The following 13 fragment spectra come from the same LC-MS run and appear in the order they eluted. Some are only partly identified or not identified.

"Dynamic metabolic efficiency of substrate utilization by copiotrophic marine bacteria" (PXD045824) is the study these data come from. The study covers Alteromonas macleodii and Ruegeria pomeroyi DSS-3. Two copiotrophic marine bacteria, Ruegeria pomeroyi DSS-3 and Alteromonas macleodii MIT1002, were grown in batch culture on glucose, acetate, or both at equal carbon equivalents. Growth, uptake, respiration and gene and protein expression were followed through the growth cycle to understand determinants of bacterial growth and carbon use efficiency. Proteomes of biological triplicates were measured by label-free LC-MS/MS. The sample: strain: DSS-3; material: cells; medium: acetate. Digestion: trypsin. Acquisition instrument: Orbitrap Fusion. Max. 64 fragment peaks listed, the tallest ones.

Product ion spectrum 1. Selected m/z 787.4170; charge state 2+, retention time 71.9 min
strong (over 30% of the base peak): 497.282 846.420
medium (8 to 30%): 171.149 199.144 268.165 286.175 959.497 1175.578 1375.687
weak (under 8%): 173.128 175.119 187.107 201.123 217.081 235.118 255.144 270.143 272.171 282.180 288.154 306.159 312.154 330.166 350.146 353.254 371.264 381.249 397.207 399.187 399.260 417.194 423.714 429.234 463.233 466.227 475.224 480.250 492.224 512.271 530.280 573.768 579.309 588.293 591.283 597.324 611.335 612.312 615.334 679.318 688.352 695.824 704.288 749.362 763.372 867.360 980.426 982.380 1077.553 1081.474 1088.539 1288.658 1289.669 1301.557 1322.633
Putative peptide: none found

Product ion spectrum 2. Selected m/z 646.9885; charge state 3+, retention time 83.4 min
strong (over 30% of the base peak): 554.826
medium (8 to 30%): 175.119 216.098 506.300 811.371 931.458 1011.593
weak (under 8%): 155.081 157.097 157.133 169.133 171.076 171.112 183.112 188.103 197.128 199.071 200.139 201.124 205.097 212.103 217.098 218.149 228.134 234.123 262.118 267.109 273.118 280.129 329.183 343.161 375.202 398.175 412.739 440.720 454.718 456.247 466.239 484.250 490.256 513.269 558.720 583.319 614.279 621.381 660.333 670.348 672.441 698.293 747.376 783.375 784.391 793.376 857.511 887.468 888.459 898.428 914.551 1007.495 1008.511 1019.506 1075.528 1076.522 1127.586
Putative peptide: no confident match
Part of the spectrum fits: GGM[Oxidation]EHLGLPVFNSVHEAK [z=3] - y2+ 218.15, y4+ 484.25, y5+ 583.32, y6+ 670.35, b7+ 698.29, y7+ 784.39, b8+ 811.37, y8+ 931.46, b10+ 1007.50, y10+ 1127.59

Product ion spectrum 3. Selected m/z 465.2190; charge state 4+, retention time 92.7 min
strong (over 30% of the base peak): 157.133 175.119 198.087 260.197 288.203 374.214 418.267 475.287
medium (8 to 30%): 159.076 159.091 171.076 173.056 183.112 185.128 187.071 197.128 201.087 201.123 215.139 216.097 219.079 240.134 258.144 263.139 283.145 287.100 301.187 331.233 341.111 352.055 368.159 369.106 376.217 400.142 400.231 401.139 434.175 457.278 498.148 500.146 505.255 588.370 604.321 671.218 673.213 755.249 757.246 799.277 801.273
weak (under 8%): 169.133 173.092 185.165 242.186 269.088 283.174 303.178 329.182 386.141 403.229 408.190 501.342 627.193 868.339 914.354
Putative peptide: unidentified

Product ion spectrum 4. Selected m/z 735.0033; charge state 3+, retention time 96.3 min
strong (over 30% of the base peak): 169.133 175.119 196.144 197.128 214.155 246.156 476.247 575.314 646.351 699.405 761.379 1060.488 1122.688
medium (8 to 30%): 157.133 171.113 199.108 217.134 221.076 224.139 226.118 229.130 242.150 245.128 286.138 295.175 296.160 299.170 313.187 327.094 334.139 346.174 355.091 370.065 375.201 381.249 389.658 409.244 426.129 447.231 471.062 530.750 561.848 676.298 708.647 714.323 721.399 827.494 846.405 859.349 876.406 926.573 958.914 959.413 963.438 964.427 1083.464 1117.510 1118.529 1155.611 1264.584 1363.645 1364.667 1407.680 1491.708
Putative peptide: unknown

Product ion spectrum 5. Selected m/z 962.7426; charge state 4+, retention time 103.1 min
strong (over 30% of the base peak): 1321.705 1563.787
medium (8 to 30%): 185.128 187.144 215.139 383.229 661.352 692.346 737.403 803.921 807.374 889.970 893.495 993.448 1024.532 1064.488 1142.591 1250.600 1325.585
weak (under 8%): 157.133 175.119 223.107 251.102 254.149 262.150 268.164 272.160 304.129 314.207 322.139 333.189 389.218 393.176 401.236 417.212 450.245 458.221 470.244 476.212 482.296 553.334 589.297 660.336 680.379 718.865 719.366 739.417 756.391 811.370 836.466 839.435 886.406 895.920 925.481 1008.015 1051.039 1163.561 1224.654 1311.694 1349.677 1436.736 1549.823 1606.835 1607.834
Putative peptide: no peptide assigned

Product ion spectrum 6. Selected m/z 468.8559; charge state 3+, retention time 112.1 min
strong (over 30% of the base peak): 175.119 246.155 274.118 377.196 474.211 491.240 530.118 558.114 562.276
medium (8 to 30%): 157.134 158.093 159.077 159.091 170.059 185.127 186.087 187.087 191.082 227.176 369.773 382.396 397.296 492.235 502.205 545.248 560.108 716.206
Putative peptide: no peptide assigned

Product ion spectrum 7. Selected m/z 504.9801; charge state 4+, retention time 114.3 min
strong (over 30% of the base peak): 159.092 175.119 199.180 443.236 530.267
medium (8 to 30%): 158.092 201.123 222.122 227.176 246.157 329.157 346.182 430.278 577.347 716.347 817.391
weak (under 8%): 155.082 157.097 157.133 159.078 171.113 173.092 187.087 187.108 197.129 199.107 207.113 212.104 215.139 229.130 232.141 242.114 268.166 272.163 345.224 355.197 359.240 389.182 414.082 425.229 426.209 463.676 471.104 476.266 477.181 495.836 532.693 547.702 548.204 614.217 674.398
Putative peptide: unidentified

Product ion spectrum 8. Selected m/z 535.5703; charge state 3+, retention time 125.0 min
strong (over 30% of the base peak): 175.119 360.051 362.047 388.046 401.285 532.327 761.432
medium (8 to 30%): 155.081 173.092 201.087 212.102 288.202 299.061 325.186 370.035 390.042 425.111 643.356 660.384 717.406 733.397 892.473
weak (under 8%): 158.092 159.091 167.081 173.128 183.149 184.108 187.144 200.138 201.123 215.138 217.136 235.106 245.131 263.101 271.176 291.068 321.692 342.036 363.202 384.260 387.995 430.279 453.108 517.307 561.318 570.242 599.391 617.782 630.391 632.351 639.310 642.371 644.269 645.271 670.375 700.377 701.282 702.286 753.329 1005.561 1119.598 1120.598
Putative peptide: unidentified

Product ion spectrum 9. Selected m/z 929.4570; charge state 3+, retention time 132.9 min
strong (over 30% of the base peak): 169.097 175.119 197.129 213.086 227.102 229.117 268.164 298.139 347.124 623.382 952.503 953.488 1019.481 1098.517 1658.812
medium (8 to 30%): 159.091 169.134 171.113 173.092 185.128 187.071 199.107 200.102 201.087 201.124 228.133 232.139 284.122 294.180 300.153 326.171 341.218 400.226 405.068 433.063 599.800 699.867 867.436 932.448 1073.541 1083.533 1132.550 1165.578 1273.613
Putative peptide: no reliable match

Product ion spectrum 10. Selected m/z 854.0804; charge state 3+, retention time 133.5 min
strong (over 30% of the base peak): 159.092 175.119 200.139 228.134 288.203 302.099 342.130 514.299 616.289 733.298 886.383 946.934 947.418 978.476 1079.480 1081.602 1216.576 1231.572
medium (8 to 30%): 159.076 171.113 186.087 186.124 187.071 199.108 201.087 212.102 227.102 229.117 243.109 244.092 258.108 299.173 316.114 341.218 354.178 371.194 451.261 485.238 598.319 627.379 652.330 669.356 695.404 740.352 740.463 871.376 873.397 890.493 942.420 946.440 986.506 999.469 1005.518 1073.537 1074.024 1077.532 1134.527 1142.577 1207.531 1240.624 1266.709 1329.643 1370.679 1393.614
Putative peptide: unknown
Part of the spectrum fits: MAEAFHAAGIPEDVFQNIVLDHDTTAELISR [z=4] - y1+ 175.12, b9+ 886.38, y8+ 890.49, b10+ 999.47, y9+ 1005.52, y10+ 1142.58

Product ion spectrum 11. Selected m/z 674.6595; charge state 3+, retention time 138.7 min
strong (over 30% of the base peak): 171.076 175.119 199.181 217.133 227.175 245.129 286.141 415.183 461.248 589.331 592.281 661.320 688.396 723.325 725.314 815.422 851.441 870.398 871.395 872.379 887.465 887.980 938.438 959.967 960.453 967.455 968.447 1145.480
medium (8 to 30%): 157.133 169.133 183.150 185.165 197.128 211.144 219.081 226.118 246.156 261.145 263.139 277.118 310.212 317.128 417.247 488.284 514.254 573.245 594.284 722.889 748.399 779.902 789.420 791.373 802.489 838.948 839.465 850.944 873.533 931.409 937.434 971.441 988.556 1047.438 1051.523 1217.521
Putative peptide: not identified

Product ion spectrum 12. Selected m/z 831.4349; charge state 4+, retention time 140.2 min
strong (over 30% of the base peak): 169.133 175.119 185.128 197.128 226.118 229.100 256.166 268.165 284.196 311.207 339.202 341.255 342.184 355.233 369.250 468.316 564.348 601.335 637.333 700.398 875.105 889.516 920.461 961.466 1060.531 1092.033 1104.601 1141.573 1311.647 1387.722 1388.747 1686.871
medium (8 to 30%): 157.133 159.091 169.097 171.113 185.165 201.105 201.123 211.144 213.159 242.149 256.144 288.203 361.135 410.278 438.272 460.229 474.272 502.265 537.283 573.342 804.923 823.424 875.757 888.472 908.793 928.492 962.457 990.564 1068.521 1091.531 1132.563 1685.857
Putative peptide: unidentified

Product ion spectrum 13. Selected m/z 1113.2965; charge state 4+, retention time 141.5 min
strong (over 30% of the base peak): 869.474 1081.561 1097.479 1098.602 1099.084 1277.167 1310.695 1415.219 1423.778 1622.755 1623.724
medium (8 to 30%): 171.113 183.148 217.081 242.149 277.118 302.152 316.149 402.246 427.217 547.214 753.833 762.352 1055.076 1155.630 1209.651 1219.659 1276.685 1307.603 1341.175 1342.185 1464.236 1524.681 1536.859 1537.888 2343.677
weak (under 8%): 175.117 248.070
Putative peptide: unidentified